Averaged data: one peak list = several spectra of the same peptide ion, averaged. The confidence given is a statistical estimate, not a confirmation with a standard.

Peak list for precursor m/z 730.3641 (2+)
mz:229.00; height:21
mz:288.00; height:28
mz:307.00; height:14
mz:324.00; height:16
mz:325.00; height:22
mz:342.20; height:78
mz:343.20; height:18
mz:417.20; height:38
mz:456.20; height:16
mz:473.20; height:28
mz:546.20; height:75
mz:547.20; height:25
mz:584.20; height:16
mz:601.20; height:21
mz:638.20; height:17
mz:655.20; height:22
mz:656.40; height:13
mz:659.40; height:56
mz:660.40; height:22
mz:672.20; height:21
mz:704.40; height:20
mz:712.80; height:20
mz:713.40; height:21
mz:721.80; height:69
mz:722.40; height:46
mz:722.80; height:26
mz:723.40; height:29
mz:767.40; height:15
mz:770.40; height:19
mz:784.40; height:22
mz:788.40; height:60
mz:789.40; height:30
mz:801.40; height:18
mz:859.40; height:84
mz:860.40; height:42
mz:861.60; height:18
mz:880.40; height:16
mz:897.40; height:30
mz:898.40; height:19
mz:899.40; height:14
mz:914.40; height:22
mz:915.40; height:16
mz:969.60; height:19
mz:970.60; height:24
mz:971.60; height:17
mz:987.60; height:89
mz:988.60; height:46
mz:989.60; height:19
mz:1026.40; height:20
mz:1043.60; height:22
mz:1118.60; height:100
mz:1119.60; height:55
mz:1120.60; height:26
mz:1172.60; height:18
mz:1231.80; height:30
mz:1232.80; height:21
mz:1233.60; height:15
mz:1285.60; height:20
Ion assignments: 229.00 = b2, 342.20 = b3, 417.20 = y3, 456.20 = b4-NH3, 473.20 = b4, 546.20 = y4, 547.20 = y4 isotope, 584.20 = b5-NH3, 601.20 = b5, 655.20 = b6-NH3, 659.40 = y5, 660.40 = y5 isotope, 672.20 = b6, 721.80 = precursor-H2O++, 770.40 = y6-H2O, 784.40 = b7-NH3, 788.40 = y6, 789.40 = y6 isotope, 801.40 = b7, 859.40 = y7, 860.40 = y7 isotope, 897.40 = b8-NH3, 898.40 = b8-NH3 isotope, 914.40 = b8, 915.40 = b8 isotope, 987.60 = y8, 988.60 = y8 isotope, 1026.40 = b9-NH3, 1043.60 = b9, 1118.60 = y9, 1119.60 = y9 isotope, 1172.60 = b10, 1285.60 = b11
Peptide call: NNLMQAEIEELR (confident, 99%)
Explained intensity: 70%
Backbone bonds with an ion: 10 of 11
Residues whose order the peaks leave open: none

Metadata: Source organism: Danio rerio. The fragmentation method was CID. Low-resolution MS/MS; allow 0.5 m/z on fragment masses.